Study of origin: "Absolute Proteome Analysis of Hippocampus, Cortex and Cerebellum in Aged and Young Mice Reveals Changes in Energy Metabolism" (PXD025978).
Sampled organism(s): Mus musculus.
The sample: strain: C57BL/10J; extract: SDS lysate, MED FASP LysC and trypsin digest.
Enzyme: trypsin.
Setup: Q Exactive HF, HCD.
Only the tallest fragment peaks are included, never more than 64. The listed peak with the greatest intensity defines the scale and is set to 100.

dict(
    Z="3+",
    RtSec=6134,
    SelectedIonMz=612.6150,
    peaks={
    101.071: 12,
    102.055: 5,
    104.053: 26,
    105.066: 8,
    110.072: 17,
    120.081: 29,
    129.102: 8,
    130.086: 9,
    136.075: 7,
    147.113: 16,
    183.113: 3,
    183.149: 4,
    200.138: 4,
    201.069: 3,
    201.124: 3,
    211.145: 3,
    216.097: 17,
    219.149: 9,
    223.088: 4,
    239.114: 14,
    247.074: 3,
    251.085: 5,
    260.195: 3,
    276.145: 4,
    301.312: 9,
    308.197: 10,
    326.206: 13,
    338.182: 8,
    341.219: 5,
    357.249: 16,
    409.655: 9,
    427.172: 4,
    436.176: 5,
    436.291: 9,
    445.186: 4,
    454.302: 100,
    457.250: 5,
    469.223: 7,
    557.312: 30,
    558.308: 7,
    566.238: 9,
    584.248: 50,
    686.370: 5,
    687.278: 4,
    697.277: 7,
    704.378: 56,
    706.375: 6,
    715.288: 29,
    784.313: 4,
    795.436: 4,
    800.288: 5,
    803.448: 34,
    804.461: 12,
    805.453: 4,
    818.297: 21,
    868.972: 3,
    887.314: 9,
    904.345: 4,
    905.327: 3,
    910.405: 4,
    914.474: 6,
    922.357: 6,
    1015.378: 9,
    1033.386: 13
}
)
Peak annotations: y4 = 454.302, y6 = 704.378, b5 = 584.248, y7 = 803.448, y5 = 557.312, F immonium = 120.081, b6 = 715.288, M immonium = 104.053, b7 = 818.297, H immonium = 110.072, internal SQ = 216.097, y1 = 147.113, y3 = 357.249, b2 = 239.114, b9 = 1033.386, Q immonium = 101.071, internal PPL = 308.197, b9-H2O = 1015.378, y4-H2O = 436.291, b8-H2O = 887.314, y1-NH3 = 130.086, b5-H2O = 566.238, b7++ = 409.655, b3 = 338.182, y1-H2O = 129.102, b6-H2O = 697.277, b4 = 469.223, y8-NH3 = 914.474, b7-H2O = 800.288, internal FC = 251.085, internal PL-CO = 183.149, internal FC-CO = 223.088, internal CP = 201.069, y2 = 260.195, internal TV = 201.124, internal PL = 211.145, internal MD = 247.074, b8 = 905.327, internal TV-H2O = 183.113
Proposed peptides:
- HTVMDMCSQVFCPPLK (99%)
Error: -0.4 ppm; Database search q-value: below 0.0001; Protein match: SLIT-ROBO Rho GTPase-activating protein 3 (Srgap3, Q812A2); Precursor neutral mass: 1834.823 Da